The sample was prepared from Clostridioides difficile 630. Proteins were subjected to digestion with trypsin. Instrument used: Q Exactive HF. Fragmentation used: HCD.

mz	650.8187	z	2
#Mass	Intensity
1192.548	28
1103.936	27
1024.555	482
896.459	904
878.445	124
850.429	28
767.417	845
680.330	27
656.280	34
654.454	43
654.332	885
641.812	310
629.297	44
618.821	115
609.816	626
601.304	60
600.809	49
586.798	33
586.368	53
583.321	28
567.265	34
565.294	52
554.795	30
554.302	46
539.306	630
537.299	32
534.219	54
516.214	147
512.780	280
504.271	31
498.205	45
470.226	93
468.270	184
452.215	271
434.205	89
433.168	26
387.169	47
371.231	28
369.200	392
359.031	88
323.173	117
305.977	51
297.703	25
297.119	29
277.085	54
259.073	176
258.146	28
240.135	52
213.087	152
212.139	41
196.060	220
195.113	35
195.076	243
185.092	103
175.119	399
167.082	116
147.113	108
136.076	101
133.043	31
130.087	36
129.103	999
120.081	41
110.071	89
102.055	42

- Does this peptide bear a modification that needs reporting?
  Yes, modified as follows: oxidation on M2.

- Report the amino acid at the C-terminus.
  It is arginine (R).

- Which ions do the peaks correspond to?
  a1	102.055
immonium H	110.071
y1	175.119
b2-CH4SO	213.087
int(KE-H2O)	240.135
int(KE)	258.146
b2-H2O	259.073
b2	277.085
y3	369.200
int(KEI)	371.231
b3-H2O	387.169
y4	468.270
b4-CH4SO	470.226
y9-NH3^2+	504.271
y9^2+	512.780
b4-H2O	516.214
b4	534.219
y5	539.306
parent-CH4SO^2+	618.821
b5-H2O	629.297
parent-H2O^2+	641.812
y6	654.332
y7	767.417
y8-H2O	878.445
y8	896.459
y9	1024.555

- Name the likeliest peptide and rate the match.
  EM(+15.99)KEIDAVGHR
Estimated confidence: 99%

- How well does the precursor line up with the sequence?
  Error -1.0 ppm vs. calculated m/z 650.8193.

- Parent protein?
  Acetate kinase (ackA, Q18B36), residues 82 to 92.

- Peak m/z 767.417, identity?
  Assignment for m/z 767.417: y7, i.e. the last 7 residues (IDAVGHR), charge 1+.